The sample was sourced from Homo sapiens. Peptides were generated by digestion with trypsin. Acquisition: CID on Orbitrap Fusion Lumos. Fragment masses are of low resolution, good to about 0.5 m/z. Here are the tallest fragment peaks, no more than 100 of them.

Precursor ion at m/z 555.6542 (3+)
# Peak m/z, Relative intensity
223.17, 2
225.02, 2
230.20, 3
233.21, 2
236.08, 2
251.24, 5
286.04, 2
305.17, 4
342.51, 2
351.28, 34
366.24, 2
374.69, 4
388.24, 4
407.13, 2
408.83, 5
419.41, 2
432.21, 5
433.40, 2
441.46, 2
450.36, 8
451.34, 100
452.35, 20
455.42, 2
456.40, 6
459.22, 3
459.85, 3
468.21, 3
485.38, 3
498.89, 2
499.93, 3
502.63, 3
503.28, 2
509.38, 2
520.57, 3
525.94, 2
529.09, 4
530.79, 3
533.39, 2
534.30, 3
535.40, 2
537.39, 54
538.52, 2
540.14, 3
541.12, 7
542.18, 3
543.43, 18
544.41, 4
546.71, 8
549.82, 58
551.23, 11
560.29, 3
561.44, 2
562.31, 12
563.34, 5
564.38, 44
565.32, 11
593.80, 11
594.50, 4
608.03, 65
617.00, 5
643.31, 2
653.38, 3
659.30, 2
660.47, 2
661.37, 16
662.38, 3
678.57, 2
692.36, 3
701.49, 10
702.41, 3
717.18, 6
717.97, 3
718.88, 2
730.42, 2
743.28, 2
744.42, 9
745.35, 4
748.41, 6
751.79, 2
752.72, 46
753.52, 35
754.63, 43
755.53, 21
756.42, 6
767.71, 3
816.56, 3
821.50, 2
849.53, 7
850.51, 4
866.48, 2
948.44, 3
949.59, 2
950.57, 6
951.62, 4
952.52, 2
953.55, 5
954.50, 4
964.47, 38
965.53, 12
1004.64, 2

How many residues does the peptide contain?
10 residues.

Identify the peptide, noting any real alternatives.
* [TMTpro]-GAEVSTDHLK[TMTpro] (high, 99%)

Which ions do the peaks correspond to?
351.28 y(3)^2; 450.36 y(5)-H2O^2; 451.34 y(1); 452.35 y(1)+i; 459.22 y(5)^2; 534.30 a(3); 543.43 y(7)-H2O^2; 549.82 parent-H2O^3; 551.23 b(8)^2; 562.31 b(3); 563.34 b(3)+i; 564.38 y(2); 565.32 y(2)+i; 608.03 b(9)^2; 661.37 b(4); 662.38 b(4)+i; 701.49 y(3); 702.41 y(3)+i; 748.41 b(5); 816.56 y(4); 849.53 b(6); 850.51 b(6)+i; 964.47 b(7); 965.53 b(7)+i

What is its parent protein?
Striated muscle preferentially expressed protein kinase (SPEG, Q15772), residues 1860 to 1869.

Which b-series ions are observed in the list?
b3, b4, b5, b6, b7, b8 and b9.

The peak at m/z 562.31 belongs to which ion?
The peak at m/z 562.31 comes from b(3), that is, the first 3 residues (GAE), charge 1+.